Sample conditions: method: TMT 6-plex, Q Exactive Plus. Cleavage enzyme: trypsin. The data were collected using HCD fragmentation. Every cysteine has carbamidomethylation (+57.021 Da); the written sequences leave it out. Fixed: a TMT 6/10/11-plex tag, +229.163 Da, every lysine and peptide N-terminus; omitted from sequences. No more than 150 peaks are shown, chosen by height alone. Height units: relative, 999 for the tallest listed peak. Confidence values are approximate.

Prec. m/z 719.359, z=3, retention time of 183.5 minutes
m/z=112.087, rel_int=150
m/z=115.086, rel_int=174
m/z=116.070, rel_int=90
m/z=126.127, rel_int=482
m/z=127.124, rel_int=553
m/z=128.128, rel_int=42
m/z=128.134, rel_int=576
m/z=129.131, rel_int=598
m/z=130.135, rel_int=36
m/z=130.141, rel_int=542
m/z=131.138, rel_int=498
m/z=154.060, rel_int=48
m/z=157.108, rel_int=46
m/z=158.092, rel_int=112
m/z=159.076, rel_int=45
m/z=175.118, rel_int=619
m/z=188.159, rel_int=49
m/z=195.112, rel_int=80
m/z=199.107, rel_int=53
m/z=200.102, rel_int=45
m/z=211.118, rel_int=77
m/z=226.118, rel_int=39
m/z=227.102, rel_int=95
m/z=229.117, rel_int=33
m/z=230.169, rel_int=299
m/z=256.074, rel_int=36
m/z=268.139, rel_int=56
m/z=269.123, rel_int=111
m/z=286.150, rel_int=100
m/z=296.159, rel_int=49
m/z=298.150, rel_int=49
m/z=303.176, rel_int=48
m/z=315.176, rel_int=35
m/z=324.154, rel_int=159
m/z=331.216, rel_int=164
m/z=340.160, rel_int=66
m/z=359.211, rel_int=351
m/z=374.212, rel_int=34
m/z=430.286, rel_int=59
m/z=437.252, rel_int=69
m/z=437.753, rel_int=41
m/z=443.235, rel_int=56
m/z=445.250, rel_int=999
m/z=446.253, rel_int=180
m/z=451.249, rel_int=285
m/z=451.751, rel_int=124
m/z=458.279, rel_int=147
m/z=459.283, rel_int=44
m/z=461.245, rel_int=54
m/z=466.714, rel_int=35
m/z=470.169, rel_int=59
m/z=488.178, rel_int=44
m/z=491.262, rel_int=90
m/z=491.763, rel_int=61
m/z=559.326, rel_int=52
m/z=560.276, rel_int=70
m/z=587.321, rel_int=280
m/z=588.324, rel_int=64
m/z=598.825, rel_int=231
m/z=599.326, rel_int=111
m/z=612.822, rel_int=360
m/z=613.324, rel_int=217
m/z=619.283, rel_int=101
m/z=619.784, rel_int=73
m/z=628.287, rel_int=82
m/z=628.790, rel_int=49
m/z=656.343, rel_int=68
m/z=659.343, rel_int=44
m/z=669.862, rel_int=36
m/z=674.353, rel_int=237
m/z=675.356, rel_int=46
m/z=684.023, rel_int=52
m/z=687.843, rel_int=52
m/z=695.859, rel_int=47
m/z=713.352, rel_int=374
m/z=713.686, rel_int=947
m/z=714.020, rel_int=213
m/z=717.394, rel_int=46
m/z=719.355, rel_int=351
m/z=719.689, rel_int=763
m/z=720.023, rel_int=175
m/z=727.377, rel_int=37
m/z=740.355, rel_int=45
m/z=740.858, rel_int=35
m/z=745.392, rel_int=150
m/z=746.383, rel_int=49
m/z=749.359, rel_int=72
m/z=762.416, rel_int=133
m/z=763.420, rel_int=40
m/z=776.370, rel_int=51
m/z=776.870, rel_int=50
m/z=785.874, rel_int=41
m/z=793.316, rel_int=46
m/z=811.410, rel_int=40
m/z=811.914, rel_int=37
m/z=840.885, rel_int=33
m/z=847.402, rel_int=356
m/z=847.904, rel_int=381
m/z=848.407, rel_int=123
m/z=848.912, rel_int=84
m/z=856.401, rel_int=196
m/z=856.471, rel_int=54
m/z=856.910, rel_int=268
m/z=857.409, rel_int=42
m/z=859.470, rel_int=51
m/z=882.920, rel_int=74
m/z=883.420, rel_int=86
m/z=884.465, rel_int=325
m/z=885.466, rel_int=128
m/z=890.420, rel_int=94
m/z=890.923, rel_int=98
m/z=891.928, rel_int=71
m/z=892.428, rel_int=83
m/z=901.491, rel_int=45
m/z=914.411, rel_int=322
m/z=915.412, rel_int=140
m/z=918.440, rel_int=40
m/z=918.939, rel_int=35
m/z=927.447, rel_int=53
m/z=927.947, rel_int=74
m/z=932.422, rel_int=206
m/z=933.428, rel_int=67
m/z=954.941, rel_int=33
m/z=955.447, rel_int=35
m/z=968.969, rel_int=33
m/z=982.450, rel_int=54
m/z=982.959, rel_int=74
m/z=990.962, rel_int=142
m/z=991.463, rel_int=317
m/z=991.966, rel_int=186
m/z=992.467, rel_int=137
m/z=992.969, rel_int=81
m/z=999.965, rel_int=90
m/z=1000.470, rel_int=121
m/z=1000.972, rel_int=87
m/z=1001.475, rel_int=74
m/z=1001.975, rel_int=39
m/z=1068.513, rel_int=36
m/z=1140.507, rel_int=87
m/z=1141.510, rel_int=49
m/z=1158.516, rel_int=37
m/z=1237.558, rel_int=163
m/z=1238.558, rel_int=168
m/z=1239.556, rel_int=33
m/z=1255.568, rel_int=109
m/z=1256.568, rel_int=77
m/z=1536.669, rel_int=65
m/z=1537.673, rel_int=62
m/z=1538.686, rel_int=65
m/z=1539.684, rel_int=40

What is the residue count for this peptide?
Number of residues: 17.

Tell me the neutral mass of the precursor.
2155.055 Da, which is the difference m/z − 1.00728 multiplied by 3.

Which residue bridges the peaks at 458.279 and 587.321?
The distance between the peaks is 129.042, which fits the residue mass of glutamate (E), 129.043.

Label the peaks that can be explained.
[(112.087, "imm. R-NH3"), (126.127, "reporter"), (127.124, "reporter"), (128.128, "reporter"), (128.134, "reporter"), (129.131, "reporter"), (130.135, "reporter"), (130.141, "reporter"), (131.138, "reporter"), (157.108, "y1-H2O"), (158.092, "y1-NH3"), (159.076, "internal SA"), (175.118, "y1"), (195.112, "internal PP"), (199.107, "internal PE-CO"), (200.102, "internal AQ"), (227.102, "internal PE"), (229.117, "internal VE"), (230.169, "tag ion"), (286.150, "y2-NH3"), (303.176, "y2"), (315.176, "internal SAR"), (324.154, "internal PPE"), (331.216, "a1"), (359.211, "b1"), (374.212, "y3"), (430.286, "a2"), (445.250, "y4"), (446.253, "y4 13C"), (451.249, "b6^2+"), (451.751, "b6^2+ 13C"), (458.279, "b2"), (459.283, "b2 13C"), (466.714, "y8^2+"), (488.178, "internal P(ox)CVD"), (491.262, "b7-NH3^2+"), (491.763, "b7-NH3^2+ 13C"), (559.326, "a3"), (560.276, "y5"), (587.321, "b3"), (588.324, "b3 13C"), (612.822, "b9^2+"), (613.324, "b9^2+ 13C"), (619.283, "y11-H2O^2+"), (619.784, "y11-H2O^2+ 13C"), (628.287, "y11^2+"), (628.790, "y11^2+ 13C"), (656.343, "b4-H2O"), (659.343, "y6"), (674.353, "b4"), (675.356, "b4 13C"), (713.352, "prec-H2O^3+"), (713.686, "prec-NH3^3+"), (714.020, "prec-NH3^3+ 13C"), (717.394, "a5"), (719.355, "prec^3+"), (719.689, "prec^3+ 13C"), (720.023, "prec^3+ 13C2"), (727.377, "b5-H2O"), (740.355, "b11-H2O^2+"), (740.858, "b11-H2O^2+ 13C"), (745.392, "b5"), (749.359, "b11^2+"), (776.370, "y14-H2O^2+"), (776.870, "y14-H2O^2+ 13C"), (840.885, "y15-H2O^2+"), (847.402, "b13-H2O^2+"), (847.904, "b13-H2O^2+ 13C"), (848.407, "b13-H2O^2+ 13C2"), (848.912, "b13-H2O^2+ 13C3"), (856.401, "b13^2+"), (856.910, "b13^2+ 13C"), (857.409, "b13^2+ 13C2"), (882.920, "b14-H2O^2+"), (883.420, "b14-H2O^2+ 13C"), (884.465, "b6-NH3"), (885.466, "b6-NH3 13C"), (890.420, "y16-H2O^2+"), (890.923, "y16-H2O^2+ 13C"), (901.491, "b6"), (914.411, "y8-H2O"), (915.412, "y8-H2O 13C"), (918.440, "b15-H2O^2+"), (918.939, "b15-H2O^2+ 13C"), (927.447, "b15^2+"), (927.947, "b15^2+ 13C"), (932.422, "y8"), (933.428, "y8 13C"), (982.959, "b16-NH3^2+"), (1140.507, "y10-H2O"), (1141.510, "y10-H2O 13C"), (1158.516, "y10"), (1237.558, "y11-H2O"), (1238.558, "y11-H2O 13C"), (1239.556, "y11-H2O 13C2"), (1255.568, "y11"), (1256.568, "y11 13C")]

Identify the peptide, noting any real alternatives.
* EVESARPPEP(ox)CVDAAQR (confidence 90%)

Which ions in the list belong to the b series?
b1, b2, b3, b4, b5, b6, b9, b11, b13 and b15.